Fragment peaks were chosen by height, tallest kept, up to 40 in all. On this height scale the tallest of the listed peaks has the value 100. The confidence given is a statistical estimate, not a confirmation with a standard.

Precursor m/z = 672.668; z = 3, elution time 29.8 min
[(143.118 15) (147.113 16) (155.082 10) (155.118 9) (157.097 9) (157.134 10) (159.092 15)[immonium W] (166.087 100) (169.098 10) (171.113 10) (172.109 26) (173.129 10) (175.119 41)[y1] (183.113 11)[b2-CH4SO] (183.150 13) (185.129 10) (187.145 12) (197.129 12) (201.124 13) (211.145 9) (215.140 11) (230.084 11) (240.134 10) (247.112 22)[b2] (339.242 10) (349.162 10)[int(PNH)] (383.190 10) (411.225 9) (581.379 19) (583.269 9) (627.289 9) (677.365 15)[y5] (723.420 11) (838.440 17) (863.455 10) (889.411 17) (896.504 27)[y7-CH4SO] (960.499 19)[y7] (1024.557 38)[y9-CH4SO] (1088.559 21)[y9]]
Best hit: VM(ox)FSPNHVGAPWLEM(ox)IR - 90%
Monoisotopic mass: 2014.9757 Da
Explained intensity: 33%
Backbone bonds with an ion: 5 of 16
Observed mass: 2014.982 Da
Order not fixed by the main ion series: V1-M2, F3-V8, G9-A10, P11-W12, L13-I16

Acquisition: The sample comes from Nitrospira moscoviensis. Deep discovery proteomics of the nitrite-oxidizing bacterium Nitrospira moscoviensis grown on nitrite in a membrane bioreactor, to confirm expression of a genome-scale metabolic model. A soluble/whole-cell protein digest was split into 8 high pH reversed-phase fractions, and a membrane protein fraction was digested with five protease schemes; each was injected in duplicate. The sample: strain: M-1; genome: NZ_CP011801.1; material: cells; medium: NOB mineral salts medium with nitrite; setting: membrane bioreactor, steady state; extract: membrane protein fraction (DDM solubilised). Proteolysis was carried out with trypsin. The data come from Q Exactive.